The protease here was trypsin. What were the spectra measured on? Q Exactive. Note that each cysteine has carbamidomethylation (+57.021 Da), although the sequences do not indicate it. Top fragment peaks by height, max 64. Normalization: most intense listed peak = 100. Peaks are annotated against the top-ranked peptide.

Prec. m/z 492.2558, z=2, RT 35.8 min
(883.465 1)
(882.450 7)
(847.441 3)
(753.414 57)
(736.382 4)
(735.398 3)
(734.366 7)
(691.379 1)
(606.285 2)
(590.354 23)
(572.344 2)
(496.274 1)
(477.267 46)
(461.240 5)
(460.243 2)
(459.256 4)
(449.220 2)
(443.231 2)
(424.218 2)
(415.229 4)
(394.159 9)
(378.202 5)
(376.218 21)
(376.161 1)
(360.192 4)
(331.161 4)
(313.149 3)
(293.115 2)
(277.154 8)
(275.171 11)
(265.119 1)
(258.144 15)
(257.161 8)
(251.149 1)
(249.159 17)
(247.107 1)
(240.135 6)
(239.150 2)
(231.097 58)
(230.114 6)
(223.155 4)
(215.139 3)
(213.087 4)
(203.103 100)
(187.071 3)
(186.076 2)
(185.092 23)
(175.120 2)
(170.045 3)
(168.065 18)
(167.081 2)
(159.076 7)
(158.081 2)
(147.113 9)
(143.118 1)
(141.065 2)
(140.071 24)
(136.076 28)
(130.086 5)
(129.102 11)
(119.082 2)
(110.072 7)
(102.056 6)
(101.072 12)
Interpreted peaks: 147.11 y1, 275.17 y2, 376.22 y3, 477.27 y4, 590.35 y5, 753.41 y6, 882.45 y7, 231.10 b2, 394.16 b3, 129.10 y1-18, 130.09 y1-17, 257.16 y2-18, 258.14 y2-17, 459.26 y4-18, 460.24 y4-17, 572.34 y5-18, 735.40 y6-18, 736.38 y6-17, 213.09 b2-18, 203.10 a2, 215.14 internal IT, 230.11 internal TQ, 249.16 internal YI-28, 265.12 internal EY-28, 277.15 internal YI, 293.12 internal EY, 313.15 internal TTQ-18, 331.16 internal TTQ, 360.19 internal YIT-18, 378.20 internal YIT, 101.07 Q immonium, 102.06 E immonium, 136.08 Y immonium
Top hit: TEYITTQK - very high, 99%
Formula: C43H70N10O16
Precursor mass error: -0.1 ppm
Explained intensity: 77%
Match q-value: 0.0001
Residues the ladder does not order: none